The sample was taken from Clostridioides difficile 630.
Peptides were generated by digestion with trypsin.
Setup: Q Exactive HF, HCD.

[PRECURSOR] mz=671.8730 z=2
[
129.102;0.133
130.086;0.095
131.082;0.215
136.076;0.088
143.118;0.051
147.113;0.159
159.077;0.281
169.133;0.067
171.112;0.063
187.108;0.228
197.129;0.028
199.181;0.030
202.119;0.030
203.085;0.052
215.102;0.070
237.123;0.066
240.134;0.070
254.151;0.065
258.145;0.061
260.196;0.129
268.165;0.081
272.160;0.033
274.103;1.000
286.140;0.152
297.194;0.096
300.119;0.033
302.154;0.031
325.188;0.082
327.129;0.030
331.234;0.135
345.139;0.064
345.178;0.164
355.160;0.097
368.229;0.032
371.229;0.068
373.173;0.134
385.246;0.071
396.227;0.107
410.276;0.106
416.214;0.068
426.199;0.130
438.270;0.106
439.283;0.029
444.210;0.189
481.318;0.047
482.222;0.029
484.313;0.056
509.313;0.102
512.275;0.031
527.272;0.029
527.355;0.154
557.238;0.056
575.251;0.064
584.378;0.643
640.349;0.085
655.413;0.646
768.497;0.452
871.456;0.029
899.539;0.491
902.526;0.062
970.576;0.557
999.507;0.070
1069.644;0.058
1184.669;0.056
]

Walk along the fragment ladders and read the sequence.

Precursor: m/z 671.8730; charge: 2+; neutral mass: 1341.731 Da.

From a start of water plus a proton (19.018), the y ions read from the C-terminal end:
y1 147.113: +128.095 = K
y2 260.196: +113.083 = L/I
y3 331.234: +71.038 = A
y5 527.355: +196.121 = maybe P + V; order not shown
y6 584.378: +57.023 = G
y7 655.413: +71.035 = A
y8 768.497: +113.084 = L/I
y9 899.539: +131.042 = M
y10 970.576: +71.037 = A
y11 1069.644: +99.068 = V
y12 1184.669: +115.025 = D
How far from the last y ion to MH+? 158.07 = maybe A + S, or G + T; order not shown

b series | from N-terminus | start H+ (1.007):
b2 159.077: +158.070 = maybe A + S, or G + T; order not shown
b3 274.103: +115.026 = D
b4 373.173: +99.070 = V
b5 444.210: +71.037 = A
b6 575.251: +131.041 = M

That gives (158.070 Da)DVAMLAG(196.121 Da)ALK; these steps do not settle the rest. Any L could be I.

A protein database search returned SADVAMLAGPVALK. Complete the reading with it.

SA weighs 158.069, for the gap of 158.070.
PV weighs 196.121, for the gap of 196.121.
Its calculated mass is 1341.733 Da, and the precursor gives 1341.731.

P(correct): 99%
Peaks accounted for:
129.102	y1-H2O
130.086	y1-NH3
131.082	a2
143.118	internal-VA-CO
147.113	y1
159.077	b2
169.133	internal-PV-CO
171.112	internal-VA
187.108	internal-DV-CO
197.129	internal-PV
203.085	internal-AM
215.102	internal-DV
254.151	internal-GPV
260.196	y2
268.165	internal-PVA
274.103	b3
286.140	internal-ADV
302.154	internal-VAM
325.188	internal-AGPV
331.234	y3
345.178	a4
355.160	b4-H2O
373.173	b4
416.214	a5
426.199	b5-H2O
444.210	b5
527.355	y5
557.238	b6-H2O
575.251	b6
584.378	y6
655.413	y7
768.497	y8
899.539	y9
970.576	y10
1069.644	y11
1184.669	y12